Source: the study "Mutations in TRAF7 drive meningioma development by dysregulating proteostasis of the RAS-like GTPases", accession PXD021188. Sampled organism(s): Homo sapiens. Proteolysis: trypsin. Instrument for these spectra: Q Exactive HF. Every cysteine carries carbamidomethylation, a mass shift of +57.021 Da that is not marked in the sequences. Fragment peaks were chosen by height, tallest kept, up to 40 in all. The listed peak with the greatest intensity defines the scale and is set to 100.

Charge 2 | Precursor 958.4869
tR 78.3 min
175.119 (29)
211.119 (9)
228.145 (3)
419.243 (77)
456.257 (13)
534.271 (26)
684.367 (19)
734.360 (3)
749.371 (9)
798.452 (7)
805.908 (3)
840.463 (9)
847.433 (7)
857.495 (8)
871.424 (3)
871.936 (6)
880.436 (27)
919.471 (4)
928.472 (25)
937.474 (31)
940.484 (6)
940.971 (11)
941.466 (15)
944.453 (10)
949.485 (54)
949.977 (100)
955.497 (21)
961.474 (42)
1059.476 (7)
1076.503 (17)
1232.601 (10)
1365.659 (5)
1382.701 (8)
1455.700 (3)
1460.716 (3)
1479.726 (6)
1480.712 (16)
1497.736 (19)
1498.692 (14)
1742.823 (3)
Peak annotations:
mz,ion
175.119,y1
419.243,y3
534.271,y4
847.433,y7
961.474,y8
1076.503,y9
1232.601,y10
1460.716,y12
228.145,b2
456.257,b4
684.367,b6
840.463,b7
955.497,b8
1382.701,b12
1497.736,b13
749.371,b13²⁺
805.908,b14²⁺
871.424,b15²⁺
944.453,y8-NH3
1059.476,y9-NH3
211.119,b2-NH3
937.474,b8-H2O
1365.659,b12-NH3
1479.726,b13-H2O
1480.712,b13-NH3
949.485,p-H2O²⁺
949.977,p-NH3²⁺
Top hit: ARVEVERDNLAEDIMR (99%)
Formula: C78H134N26O28S
Calculated mass: 1914.9582 Da
Precursor error: +0.6 ppm
Measured neutral mass: 1914.959 Da